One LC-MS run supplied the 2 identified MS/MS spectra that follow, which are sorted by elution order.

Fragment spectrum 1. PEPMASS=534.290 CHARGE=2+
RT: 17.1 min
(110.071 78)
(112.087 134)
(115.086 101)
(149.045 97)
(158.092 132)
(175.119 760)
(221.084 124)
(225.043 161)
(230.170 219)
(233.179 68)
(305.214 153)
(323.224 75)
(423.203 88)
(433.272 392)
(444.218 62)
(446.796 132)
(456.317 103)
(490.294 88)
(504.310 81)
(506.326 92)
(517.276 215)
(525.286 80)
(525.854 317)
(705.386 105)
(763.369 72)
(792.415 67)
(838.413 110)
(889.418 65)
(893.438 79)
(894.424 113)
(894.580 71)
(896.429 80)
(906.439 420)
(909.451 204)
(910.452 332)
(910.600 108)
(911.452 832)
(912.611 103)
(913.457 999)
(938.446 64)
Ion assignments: 175.119 [y1] | 433.272 [b2] | 504.310 [b3] | 705.386 [b6] | 792.415 [b7] | 158.092 [y1-17] | 525.286 [precursor-18(2+)] | 112.087 [imm(R-17)] | 305.214 [whole tag]
Assignment: (tmtpro)-GAASGGSTR
Probability correct: 0.85
Formula: C36[13C]7H75N13[15N]2O16

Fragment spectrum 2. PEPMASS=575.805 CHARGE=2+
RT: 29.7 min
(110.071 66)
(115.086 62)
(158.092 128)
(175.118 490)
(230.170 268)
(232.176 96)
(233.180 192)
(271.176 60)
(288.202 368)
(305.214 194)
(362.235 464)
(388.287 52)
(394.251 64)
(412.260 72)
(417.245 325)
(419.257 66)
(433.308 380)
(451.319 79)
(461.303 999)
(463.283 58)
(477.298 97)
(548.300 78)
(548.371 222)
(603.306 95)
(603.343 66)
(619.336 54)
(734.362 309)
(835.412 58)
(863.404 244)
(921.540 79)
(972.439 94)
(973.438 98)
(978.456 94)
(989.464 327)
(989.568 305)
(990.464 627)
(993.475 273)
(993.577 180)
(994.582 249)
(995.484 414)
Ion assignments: 175.118 [y1] | 288.202 [y2] | 417.245 [y3] | 603.306 [y5] | 419.257 [b1] | 548.300 [b2] | 619.336 [b3] | 734.362 [b4] | 863.404 [b5] | 158.092 [y1-17] | 271.176 [y2-17] | 835.412 [a5] | 305.214 [whole tag]
Assignment: (tmtpro)-NEADELR
Probability correct: 0.90
Formula: C41[13C]7H80N12[15N]2O18

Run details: organism=Homo sapiens. The protease here was trypsin. Acquisition: HCD on Orbitrap Exploris 480.